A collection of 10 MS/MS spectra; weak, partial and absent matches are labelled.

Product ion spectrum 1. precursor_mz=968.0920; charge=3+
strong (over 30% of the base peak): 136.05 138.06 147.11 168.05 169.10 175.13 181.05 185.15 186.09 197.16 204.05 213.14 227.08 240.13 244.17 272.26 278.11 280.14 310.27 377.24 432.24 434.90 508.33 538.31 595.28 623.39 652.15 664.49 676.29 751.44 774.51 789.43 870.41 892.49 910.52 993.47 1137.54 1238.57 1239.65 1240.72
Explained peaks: none made
ID: unidentified

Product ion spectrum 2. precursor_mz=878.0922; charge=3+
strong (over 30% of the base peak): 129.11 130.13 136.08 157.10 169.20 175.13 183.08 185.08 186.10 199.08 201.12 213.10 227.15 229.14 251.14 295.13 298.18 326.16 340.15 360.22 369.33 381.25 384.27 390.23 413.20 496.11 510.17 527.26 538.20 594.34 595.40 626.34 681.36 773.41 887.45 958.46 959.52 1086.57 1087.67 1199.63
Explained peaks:
157.10,a2 or y1-H2O
175.13,y1
185.08,b2
298.18,b3
390.23,y3
413.20,b4
510.17,b5
527.26,y4
595.40,b12-H2O²⁺
626.34,y5
773.41,y6
887.45,y7
958.46,y8
959.52,y8 13C
1086.57,y9
1087.67,y9 13C
1199.63,y10
ID: SPLDPMTS(ph)PGSGLILQANFVHSQR
Reliability: moderate, 70%
Also possible: SPLDPMTSPGS(ph)GLILQANFVHSQR - very low, 20%; SPLDPMT(ph)SPGSGLILQANFVHSQR - very low, 10%
The peaks do not settle the modification site.
From protein: 3',5'-cyclic-AMP phosphodiesterase 4D (Pde4d, Q01063)

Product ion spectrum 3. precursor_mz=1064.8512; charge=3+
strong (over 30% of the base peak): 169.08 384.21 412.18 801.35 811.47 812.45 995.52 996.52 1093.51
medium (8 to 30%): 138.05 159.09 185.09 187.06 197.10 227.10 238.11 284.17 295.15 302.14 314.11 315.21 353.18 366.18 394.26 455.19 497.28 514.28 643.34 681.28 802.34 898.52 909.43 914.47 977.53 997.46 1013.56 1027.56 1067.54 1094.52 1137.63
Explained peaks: none made
ID: unidentified

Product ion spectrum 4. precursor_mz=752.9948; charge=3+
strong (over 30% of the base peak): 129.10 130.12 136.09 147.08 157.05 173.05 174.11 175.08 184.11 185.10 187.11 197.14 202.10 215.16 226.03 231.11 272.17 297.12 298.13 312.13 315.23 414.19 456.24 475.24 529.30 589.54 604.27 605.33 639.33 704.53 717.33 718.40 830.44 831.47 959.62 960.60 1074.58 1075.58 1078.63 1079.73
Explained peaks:
136.09,imm(Y)
174.11,a2
175.08,y1
184.11,b2-H2O
202.10,b2
297.12,b3-H2O
312.13,y2
315.23,b3
475.24,y3
604.27,y4
605.33,y4 13C
717.33,y5
718.40,y5 13C
830.44,y6
831.47,y6 13C
959.62,y7
1074.58,y8
ID: NSITEIS(ph)DNEDELLEYHR
Reliability: high, 90%
Also possible: NSIT(ph)EISDNEDELLEYHR - very low, 10%
The peaks do not settle the modification site.
Precursor mass error: +1.9 ppm
From protein: Pleckstrin homology-like domain family B member 1 (Phldb1, Q6PDH0)

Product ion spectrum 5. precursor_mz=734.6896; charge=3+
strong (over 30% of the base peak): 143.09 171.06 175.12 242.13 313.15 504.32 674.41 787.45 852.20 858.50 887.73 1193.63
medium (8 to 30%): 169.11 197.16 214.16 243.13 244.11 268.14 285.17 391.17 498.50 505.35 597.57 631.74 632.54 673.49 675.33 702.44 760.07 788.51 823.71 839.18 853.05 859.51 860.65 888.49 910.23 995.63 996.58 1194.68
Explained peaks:
143.09,a2
171.06,b2
175.12,y1
214.16,a3
242.13,b3
285.17,a4
313.15,b4
391.17,y3
498.50,y9²⁺
504.32,y4
597.57,y11²⁺
674.41,y6
675.33,y6 13C
702.44,prec-H3PO4³⁺
760.07,y14²⁺
787.45,y7
788.51,y7 13C
858.50,y8
859.51,y8 13C
910.23,y18²⁺
995.63,y9
1193.63,y11
1194.68,y11 13C
ID: AVAAAGGGEGTS(ph)PTHALGILTDR
Reliability: high, 95%
Also possible: none in contention
Precursor mass error: -0.4 ppm
From protein: Protein phosphatase 1 regulatory subunit 3F (Ppp1r3f, Q9JIG4)

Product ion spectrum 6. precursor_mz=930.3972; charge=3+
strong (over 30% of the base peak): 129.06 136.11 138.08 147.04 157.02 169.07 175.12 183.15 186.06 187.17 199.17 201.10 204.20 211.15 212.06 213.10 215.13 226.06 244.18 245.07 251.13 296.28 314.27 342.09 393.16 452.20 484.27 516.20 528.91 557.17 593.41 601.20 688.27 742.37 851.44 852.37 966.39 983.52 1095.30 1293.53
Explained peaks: none made
ID: unassigned

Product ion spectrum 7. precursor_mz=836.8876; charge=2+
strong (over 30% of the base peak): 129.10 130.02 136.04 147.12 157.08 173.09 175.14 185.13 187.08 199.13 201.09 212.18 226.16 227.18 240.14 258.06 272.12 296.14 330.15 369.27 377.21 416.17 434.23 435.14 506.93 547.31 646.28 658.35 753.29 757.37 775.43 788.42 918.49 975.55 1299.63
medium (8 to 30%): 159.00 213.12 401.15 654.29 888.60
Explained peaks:
129.10,y1-H2O
147.12,y1
240.14,b3-H2O
258.06,b3
377.21,y3
434.23,y4
435.14,y4 13C
547.31,y5
646.28,y6
775.43,y7
888.60,y8
975.55,y9
1299.63,b14-H3PO4
ID: GSISS(ph)GESIEVLGTEK
Reliability: low, 45%
Also possible: GS(ph)ISSGESIEVLGTEK - very low, 30%; GSIS(ph)SGESIEVLGTEK - very low, 20%
The peaks do not settle the modification site.
From protein: Guanine nucleotide exchange protein SMCR8 (Smcr8, Q3UMB5)

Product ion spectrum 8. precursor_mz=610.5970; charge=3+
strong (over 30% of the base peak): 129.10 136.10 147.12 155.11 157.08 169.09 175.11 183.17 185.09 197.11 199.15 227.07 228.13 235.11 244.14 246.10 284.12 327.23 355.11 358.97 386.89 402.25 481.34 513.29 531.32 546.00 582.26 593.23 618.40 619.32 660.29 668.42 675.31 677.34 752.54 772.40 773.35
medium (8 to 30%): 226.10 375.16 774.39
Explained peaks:
157.08,a2 or y1-H2O
175.11,y1
185.09,b2
246.10,y2
284.12,b3
375.16,y3
386.89,y8²⁺
618.40,y6
675.31,y7
772.40,y8
ID: SPVFSFS(ph)PEPGAGDEAR
Reliability: moderate, 75%
Also possible: SPVFS(ph)FSPEPGAGDEAR - very low, 20%
The peaks do not settle the modification site.
From protein: Serine/threonine-protein kinase BRSK1 (Brsk1, Q5RJI5)

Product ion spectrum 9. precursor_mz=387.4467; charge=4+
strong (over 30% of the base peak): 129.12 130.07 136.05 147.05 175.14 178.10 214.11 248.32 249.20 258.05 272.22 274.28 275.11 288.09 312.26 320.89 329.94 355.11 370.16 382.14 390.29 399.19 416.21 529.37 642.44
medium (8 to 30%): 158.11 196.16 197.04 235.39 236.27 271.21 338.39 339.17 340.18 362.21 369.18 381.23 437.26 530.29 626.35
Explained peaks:
158.11,y1-NH3
175.14,y1
271.21,y2-NH3
275.11,b2
288.09,y2
340.18,b8³⁺
390.29,y6²⁺
416.21,y3
529.37,y4
530.29,y4 13C
642.44,y5
ID: HHTS(ph)PQHILQIR
Reliability: high, 85%
Also possible: HHT(ph)SPQHILQIR - very low, 15%
The peaks do not settle the modification site.
Precursor mass error: +0.7 ppm
From protein: Serine/threonine-protein kinase SIK3 (Sik3, Q6P4S6)

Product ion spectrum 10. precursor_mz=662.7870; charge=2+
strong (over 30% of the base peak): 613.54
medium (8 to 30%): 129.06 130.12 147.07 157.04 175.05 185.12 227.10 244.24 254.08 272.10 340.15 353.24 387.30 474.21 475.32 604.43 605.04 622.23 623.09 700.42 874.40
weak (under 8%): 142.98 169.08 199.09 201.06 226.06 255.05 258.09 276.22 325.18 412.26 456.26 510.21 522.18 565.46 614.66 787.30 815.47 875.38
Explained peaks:
129.06,y1-H2O
147.07,y1
157.04,a2
185.12,b2
254.08,b3-H3PO4
258.09,y2-H2O
276.22,y2
353.24,b4-H3PO4
456.26,y4-H2O
474.21,y4
475.32,y4 13C
510.21,a5
613.54,prec-H3PO4²⁺
700.42,y6
787.30,y7
874.40,y8
875.38,y8 13C
ID: SPS(ph)VSSPEPTEK
Reliability: low, 55%
Also possible: SPSVSS(ph)PEPTEK - very low, 20%; SPSVS(ph)SPEPTEK - very low, 20%
The peaks do not settle the modification site.
From protein: Serine/arginine repetitive matrix protein 2 (Srrm2, Q8BTI8)

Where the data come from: The sample is from Mus musculus. Data were collected on Orbitrap Fusion Lumos. Low-resolution MS/MS; allow 0.5 m/z on fragment masses.